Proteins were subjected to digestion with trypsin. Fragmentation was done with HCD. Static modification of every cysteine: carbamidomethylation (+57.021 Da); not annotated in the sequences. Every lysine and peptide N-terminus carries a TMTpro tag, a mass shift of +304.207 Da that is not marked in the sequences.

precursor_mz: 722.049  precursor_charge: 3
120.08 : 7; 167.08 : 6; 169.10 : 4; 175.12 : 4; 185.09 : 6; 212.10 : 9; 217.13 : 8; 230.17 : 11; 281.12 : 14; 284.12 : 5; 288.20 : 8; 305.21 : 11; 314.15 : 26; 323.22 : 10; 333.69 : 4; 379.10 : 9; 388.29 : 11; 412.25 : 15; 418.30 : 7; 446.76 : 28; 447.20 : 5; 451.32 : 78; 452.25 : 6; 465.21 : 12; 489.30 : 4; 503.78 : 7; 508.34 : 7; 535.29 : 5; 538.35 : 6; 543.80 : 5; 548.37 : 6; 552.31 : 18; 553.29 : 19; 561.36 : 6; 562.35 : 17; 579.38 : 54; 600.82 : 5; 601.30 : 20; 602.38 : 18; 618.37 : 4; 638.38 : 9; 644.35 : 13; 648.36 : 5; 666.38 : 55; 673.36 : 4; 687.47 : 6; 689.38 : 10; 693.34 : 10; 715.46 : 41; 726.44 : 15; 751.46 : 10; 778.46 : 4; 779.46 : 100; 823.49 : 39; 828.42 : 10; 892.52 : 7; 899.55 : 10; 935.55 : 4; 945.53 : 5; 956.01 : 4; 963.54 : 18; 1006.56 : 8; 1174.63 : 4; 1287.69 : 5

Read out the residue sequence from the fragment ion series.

The neutral mass is 2163.125 Da for the 3+ precursor at m/z 722.049.

Beginning at water plus a proton (19.018), read the y ions from the C-terminus:
y1 451.32: +432.30 = K(+304.21)
y2 579.38: +128.06 = Q
y3 726.44: +147.06 = F
y4 823.49: +97.05 = P
MH+ minus the last y ion: 1340.64 = a gap, not read here

b ions read from the N-terminal end; the starting point is a proton (1.007):
b1 452.25: +451.24 = M(+15.99) with the terminal +304.21
b2 553.29: +101.04 = T
b3 666.38: +113.09 = L/I
b4 779.46: +113.08 = L/I
b6 963.54: +184.08 = possibly P + S
b8 1174.63: +211.09 = possibly N + P

From b 1174.63, y 823.49 and the neutral mass: 167.02 = S(+79.97)

The steps fix M[+15.9949]TLL[gap 184.08][gap 211.09]S[+79.9663]PFQK, where a mass stands for residues that they leave open. I and L are not distinguished.

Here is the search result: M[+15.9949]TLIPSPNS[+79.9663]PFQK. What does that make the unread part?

184.08 Da is PS, whose residues add up to 184.085.
211.09 Da is PN, whose residues add up to 211.096.
The whole peptide comes to 2163.130 Da, against 2163.125 measured.

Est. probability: 99%
Assignments: 779.46 -> b4+, 451.32 -> y1+, 666.38 -> b3+, 579.38 -> y2+, 715.46 -> b4-CH4SO+, 823.49 -> y4+, 446.76 -> y5-H3PO4++, 601.30 -> y7++, 553.29 -> b2+, 963.54 -> b6+, 602.38 -> b3-CH4SO+, 552.31 -> y7-H3PO4++, 562.35 -> y2-NH3+, 412.25 -> y4++, 726.44 -> y3+, 644.35 -> y9-H3PO4++, 305.21 -> whole tag, 693.34 -> y9++, 751.46 -> a4+, 899.55 -> b6-CH4SO+, 638.38 -> a3+, 379.10 -> internal PNS[+79.9663], 212.10 -> internal PN, 1006.56 -> y6-H3PO4+, 120.08 -> imm F, 503.78 -> y6-H3PO4++, 892.52 -> y5-H3PO4+, 452.25 -> b1+, 185.09 -> internal PS, 561.36 -> y2-H2O+, 167.08 -> internal PS-H2O, 648.36 -> b3-H2O+, 1287.69 -> y9-H3PO4+, 945.53 -> b6-H2O+, 535.29 -> b2-H2O+, 1174.63 -> b8+, 489.30 -> b2-CH4SO+, 935.55 -> a6+